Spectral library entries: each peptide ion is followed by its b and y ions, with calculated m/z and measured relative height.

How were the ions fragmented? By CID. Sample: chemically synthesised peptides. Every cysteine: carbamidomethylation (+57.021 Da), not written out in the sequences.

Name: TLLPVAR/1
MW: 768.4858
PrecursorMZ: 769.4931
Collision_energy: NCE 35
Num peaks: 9
246.156 3 y2
328.223 5 b3
345.224 2 y3
425.276 100 b4
442.277 33 y4
524.344 6 b5
555.361 11 y5
595.381 9 b6
668.445 6 y6

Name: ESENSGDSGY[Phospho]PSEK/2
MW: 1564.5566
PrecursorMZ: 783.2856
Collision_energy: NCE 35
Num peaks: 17
363.187 2 y3
424.165 2 y7²⁺
460.167 100 b4
547.199 2 b5
610.727 4 y11²⁺
675.248 4 y12²⁺
703.270 7 y5
719.248 8 b7
760.291 16 y6
806.280 1 b8
847.323 22 y7
962.350 7 y8
1019.372 23 y9
1106.331 41 b10
1203.384 1 b11
1220.447 6 y11
1419.458 2 b13

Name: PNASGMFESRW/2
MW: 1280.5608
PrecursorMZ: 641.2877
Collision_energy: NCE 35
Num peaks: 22
205.097 18 y1
212.103 32 b2
283.140 30 b3
361.198 14 y2
370.172 12 b4
427.194 4 b5
448.230 60 y3
456.705 2 y7²⁺
539.243 100 b10²⁺
558.234 20 b6
577.273 42 y4
592.761 4 y10²⁺
705.302 10 b7
724.341 80 y5
834.345 20 b8
855.382 30 y6
912.403 86 y7
921.377 6 b9
999.435 72 y8
1070.472 76 y9
1077.478 20 b10
1184.515 20 y10

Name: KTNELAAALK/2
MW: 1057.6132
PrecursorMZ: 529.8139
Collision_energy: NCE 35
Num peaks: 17
230.150 1 b2
260.197 11 y2
331.234 10 y3
344.193 15 b3
358.221 1 y7²⁺
364.701 1 b7²⁺
400.219 2 b8²⁺
402.271 15 y4
415.243 10 y8²⁺
465.766 4 y9²⁺
473.308 100 y5
586.320 26 b5
657.357 9 b6
715.435 59 y7
728.394 9 b7
799.431 26 b8
912.515 21 b9

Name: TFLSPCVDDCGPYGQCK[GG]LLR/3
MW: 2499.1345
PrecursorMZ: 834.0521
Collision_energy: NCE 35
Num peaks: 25
249.123 9 b2
288.203 1 y2
362.207 8 b3
401.287 2 y3
449.239 12 b4
494.771 1 y7²⁺
624.830 1 y9²⁺
643.425 1 y4
653.340 3 y10²⁺
733.356 8 y11²⁺
790.869 3 y12²⁺
803.456 4 y5
805.391 4 b7
848.383 7 y13²⁺
897.917 5 y14²⁺
920.418 1 b8
977.932 2 y15²⁺
988.536 3 y7
1026.458 54 y16²⁺
1035.445 1 b9
1069.974 100 y17²⁺
1126.516 82 y18²⁺
1305.673 1 y10
1465.704 2 y11
1580.731 1 y12